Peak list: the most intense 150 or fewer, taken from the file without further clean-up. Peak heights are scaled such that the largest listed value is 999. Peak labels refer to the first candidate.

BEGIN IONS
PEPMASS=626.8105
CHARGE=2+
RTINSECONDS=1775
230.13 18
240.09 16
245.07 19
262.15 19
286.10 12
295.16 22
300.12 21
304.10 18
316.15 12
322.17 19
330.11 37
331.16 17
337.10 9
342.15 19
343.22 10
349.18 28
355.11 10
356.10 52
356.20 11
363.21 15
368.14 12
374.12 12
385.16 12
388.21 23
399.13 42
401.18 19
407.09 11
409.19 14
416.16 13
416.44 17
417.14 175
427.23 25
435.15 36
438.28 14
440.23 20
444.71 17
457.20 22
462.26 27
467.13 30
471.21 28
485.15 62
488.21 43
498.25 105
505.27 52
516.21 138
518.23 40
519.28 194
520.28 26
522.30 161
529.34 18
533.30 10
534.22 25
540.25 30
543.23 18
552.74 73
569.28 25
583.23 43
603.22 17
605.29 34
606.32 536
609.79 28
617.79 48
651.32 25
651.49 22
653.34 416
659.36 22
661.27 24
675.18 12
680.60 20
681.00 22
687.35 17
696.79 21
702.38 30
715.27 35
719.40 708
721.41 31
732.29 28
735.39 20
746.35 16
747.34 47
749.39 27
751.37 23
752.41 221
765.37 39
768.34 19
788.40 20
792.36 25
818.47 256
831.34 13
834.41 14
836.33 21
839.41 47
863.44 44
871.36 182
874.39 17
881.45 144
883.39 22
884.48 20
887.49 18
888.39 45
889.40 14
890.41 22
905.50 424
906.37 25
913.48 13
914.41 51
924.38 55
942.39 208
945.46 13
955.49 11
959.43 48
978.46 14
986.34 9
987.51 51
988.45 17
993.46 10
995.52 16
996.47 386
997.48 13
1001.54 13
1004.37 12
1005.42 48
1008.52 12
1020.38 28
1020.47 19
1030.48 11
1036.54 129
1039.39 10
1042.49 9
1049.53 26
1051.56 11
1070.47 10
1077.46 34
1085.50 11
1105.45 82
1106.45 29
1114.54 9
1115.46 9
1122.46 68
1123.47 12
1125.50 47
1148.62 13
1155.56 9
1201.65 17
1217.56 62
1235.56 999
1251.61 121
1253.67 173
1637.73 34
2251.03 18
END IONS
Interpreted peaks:
262.15  y(2)
330.11  b(3)-H2O
417.14  b(4)-H2O
435.15  b(4)
462.26  y(4)
516.21  b(5)-H2O
519.28  y(5)
520.28  y(5) iso1
534.22  b(5)
606.32  y(6)
702.38  y(7)-NH3
719.40  y(7)
818.47  y(8)
887.49  y(9)-H2O
905.50  y(9)
1036.54  y(10)
Rank 1: DTMSVISGISSR
Confidence: 99%
PTMs: none
Calculated mass: 1251.6129 Da
Share of listed intensity explained: 31%
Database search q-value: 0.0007
Protein: Cohesin subunit SA-2 (STAG2, Q8N3U4)
Residues: 1055-1066
Precursor neutral mass: 1251.606 Da
Stretches of unproven order: D1-T2, I9-S10, S11-R12
Another precursor seems to contribute: QEDEVMRAYL (2+), giving y(2) 295.16, y(4) 522.30, y(5) 653.34, y(6) 752.41, y(7) 881.45, b(7) 888.39, b(8) 959.43, y(8) 996.47, y(9) 1125.50

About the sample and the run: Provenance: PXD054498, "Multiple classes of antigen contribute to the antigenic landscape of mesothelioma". The sample is from Homo sapiens. Sample conditions: material: pleural effusion cells; clinical group: epithelioid malignant pleural mesothelioma; extract: HLA class I peptides (W6/32 immunoprecipitation). Proteolytic digestion was not part of the sample preparation. The instrument was Bruker Daltonics timsTOF series.